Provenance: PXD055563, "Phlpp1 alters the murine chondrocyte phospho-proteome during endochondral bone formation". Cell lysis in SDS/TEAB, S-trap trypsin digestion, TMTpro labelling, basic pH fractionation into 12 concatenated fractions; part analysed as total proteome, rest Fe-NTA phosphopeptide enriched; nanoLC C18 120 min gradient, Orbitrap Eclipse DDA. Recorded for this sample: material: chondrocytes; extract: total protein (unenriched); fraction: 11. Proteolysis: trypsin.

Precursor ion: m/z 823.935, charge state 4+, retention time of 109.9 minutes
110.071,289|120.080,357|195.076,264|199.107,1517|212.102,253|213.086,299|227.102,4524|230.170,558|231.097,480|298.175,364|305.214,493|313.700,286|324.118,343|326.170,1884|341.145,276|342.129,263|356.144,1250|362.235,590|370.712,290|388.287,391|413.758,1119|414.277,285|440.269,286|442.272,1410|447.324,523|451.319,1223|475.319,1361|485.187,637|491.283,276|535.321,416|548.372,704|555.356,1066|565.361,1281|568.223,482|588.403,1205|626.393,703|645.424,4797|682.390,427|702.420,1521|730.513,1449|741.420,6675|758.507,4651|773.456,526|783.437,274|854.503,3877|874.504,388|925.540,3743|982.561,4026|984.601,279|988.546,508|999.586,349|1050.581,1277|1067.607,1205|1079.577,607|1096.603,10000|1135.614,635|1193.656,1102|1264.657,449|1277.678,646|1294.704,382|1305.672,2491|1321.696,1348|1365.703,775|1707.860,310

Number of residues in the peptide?
Residues: 24.

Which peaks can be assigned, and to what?
- y1+ +K[TMTpro], 451.319
- y2+ +N, 565.361
- y3+ +H, 702.420
- y4+ +A, 773.456
- y5+ +T, 874.504
- y6+ +N, 988.546
- y7+ +F, 1135.614
- y8+ +E, 1264.657
- y9+ +T, 1365.703
- y12+ +DNL, 1707.860
- b1+ +[TMTpro]-G, 362.235
- b2+ +L, 475.319
- b3+ +L, 588.403
- b4+ +G, 645.424
- b5+ +L, 758.507
- b7+ +PE, 984.601
- a2+, 447.324
- a5+, 730.513
- int PEE, 356.144
- int PEEE, 485.187
- H immonium, 110.071
- F immonium, 120.080
- cleaved tag, 305.214

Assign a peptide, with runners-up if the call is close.
[TMTpro]-GLLGLPEEETELDNLTEFNTAHNK[TMTpro]
Estimated confidence: firm, 99%

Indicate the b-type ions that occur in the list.
b1, b2, b3, b4, b5 and b7.

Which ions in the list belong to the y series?
y1, y2, y3, y4, y5, y6, y7, y8, y9 and y12.

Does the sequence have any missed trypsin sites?
Zero missed sites.

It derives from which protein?
Nuclear inhibitor of protein phosphatase 1 (Ppp1r8, Q8R3G1), residues 152 to 175.